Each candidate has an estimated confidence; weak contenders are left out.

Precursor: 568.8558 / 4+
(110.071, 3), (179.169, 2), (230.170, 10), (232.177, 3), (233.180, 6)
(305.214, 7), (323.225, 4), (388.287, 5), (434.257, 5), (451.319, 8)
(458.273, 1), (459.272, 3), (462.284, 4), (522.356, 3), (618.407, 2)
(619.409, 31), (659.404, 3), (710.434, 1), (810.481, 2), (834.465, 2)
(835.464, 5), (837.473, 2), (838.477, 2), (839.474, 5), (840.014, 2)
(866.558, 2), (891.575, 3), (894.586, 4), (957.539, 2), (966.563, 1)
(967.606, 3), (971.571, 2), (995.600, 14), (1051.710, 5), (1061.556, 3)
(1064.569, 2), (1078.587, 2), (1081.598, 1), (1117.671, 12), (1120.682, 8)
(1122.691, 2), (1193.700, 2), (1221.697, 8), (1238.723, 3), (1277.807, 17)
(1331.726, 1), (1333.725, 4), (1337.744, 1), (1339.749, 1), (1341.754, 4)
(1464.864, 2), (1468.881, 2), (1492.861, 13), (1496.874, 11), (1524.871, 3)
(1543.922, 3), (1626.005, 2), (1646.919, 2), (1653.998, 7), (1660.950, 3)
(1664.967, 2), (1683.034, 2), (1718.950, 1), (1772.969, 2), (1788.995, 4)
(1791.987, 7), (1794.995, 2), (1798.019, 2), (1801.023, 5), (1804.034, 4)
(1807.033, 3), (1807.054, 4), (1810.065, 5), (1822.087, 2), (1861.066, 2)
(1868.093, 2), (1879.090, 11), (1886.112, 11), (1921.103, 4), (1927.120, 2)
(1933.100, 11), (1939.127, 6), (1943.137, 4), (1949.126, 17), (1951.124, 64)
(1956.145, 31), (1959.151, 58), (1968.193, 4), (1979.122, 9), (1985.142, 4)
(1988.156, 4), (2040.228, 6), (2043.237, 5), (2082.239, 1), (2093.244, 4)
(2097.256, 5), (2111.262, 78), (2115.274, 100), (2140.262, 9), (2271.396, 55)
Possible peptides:
- [+304.2071]-EK[+304.2071]EPEK[+304.2071]PAK[+304.2071] (0.90)
Modified residues: a TMTpro tag on the N-terminus, a TMTpro tag on K2, a TMTpro tag on K6 and a TMTpro tag on K9
Theoretical neutral mass: 2271.3945 Da
Explained intensity: 14%
Cleavages seen: 7 of 8
Source protein: Small ArfGAP 1 (Smap1, A0ABK0L9X6)
Position in protein: 280-288
Species: Rattus norvegicus
Precursor neutral mass: 2271.394 Da
Fragment ions: 619.409 is y3; 1277.807 is y6; 995.600 is b3; 1221.697 is b5; 451.319 is y1; 305.214 is intact tag; 1653.998 is b6; 1051.710 is y4; 434.257 is b1; 522.356 is y2; 967.606 is a3; 866.558 is b2; 1626.005 is a6; 1822.087 is b8; 1193.700 is a5

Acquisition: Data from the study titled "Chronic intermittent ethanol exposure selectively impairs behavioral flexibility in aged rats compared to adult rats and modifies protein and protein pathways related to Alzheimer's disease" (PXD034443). The sample originates from Rattus norvegicus. Cleaved with trypsin. The instrument in this experiment was Q Exactive HF.